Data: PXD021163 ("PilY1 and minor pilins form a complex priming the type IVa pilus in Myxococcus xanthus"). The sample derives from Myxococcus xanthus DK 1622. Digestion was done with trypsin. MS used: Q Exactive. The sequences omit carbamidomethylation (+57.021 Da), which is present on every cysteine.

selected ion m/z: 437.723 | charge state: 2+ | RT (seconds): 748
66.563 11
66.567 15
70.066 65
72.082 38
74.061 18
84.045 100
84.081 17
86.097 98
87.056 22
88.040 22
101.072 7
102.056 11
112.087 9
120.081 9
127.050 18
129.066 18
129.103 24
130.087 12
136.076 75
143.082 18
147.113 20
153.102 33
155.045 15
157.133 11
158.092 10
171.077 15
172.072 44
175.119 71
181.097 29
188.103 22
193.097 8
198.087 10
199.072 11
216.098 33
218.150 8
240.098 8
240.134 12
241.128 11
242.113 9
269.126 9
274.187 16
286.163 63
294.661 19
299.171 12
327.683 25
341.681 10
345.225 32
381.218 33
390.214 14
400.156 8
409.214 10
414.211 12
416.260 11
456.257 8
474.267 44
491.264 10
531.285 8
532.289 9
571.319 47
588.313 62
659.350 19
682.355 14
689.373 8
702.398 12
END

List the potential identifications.
NTAPTGWK (99%)

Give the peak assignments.
immonium P (70.066) | immonium T (74.061) | immonium K-NH3 (84.081) | a1 (87.056) | y1-H2O (129.103) | y1-NH3 (130.087) | y1 (147.113) | a2 (188.103) | b2-H2O (198.087) | b2-NH3 (199.072) | b2 (216.098) | b3-H2O (269.126) | y5^2 (294.661) | y3 (390.214) | y4 (491.264) | y5 (588.313) | y6 (659.350)